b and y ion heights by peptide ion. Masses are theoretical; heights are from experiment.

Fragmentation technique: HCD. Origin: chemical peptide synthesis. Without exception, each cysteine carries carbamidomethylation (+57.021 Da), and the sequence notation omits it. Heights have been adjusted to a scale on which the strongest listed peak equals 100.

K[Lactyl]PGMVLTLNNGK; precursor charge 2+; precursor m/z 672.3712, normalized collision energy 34
147.1128	16	y1
204.1343	7	y2
298.1761	100	b2
355.1976	6	b3
432.2201	5	y4
599.3184	3	b11++
646.3519	6	y6
799.4382	35	b7
912.5223	27	b8

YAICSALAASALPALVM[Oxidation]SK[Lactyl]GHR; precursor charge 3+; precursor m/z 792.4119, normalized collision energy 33
175.1190	5	y1
235.1077	39	b2
312.1779	2	y2
348.1918	8	b3
369.1993	5	y3
402.1951	1	y6++
451.7293	1	y7++
508.2713	2	y8++
543.7899	1	y9++
569.3154	2	y4
592.3162	39	y10++
648.8583	7	y11++
656.3475	8	y5
684.3768	1	y12++
727.8928	4	y13++
763.4114	4	y14++
798.9299	6	y15++
803.3829	10	y6
855.4720	3	y16++
890.9905	1	y17++
902.4512	12	y7
934.5065	2	y18++
1015.5353	8	y8
1086.5724	6	y9
1183.6252	100	y10
1296.7092	12	y11
1367.7463	5	y12
1454.7784	8	y13
1525.8156	5	y14
1596.8527	3	y15

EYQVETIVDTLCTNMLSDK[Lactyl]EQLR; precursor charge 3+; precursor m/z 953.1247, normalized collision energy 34
175.1190	71	y1
288.2030	11	y2
293.1132	9	b2
373.2138	9	y5++
416.2616	20	y3
421.1718	30	b3
520.2402	10	b4
545.3042	17	y4
745.4203	39	y5
860.4472	23	y6
947.4792	100	y7
1060.5634	63	y8
1191.6038	21	y9
1305.6467	29	y10
1406.6945	19	y11

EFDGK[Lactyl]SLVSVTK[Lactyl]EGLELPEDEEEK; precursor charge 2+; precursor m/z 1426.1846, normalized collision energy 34
147.1128	4	y1
276.1554	5	y2
405.1980	4	y3
534.2406	11	y4
649.2675	14	y5
649.2828	14	b5
736.3148	5	b6
778.3101	4	y6
849.3989	3	b7
875.3629	100	y7
988.4470	24	y8
1117.4895	10	y9
1230.5736	3	y10
1287.5951	14	y11
1288.6105	9	b22++
1416.6377	9	y12
1616.7538	4	y13
1717.8014	7	y14
1903.9019	4	y16

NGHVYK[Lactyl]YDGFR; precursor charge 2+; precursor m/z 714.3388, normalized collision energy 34
175.1190	19	y1
309.1306	56	b3
379.2088	52	y3
408.1990	13	b4
494.2358	4	y4
571.2623	3	b5
628.8066	16	y9++
657.2991	16	y5
771.3784	2	b6
857.4152	25	y6
934.4418	2	b7
1020.4785	100	y7
1049.4686	2	b8
1119.5469	58	y8
1256.6058	2	y9

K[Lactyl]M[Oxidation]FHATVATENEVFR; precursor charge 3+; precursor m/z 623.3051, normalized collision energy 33
175.1190	44	y1
316.6467	27	b4++
322.1874	27	y2
332.6743	3	y5++
348.1588	7	b2
352.1653	19	b5++
402.6891	48	b6++
421.2558	36	y3
452.2233	13	b7++
487.7419	9	b8++
495.2272	4	b3
538.2657	6	b9++
550.2984	29	y4
632.2861	20	b4
664.3413	100	y5
687.3441	3	y12++
703.3232	19	b5
793.3839	64	y6
804.3709	40	b6
894.4316	82	y7
903.4393	21	b7
965.4687	70	y8
974.4764	19	b8
1064.5371	18	y9
1075.5240	14	b9
1165.5848	8	y10
1236.6219	4	y11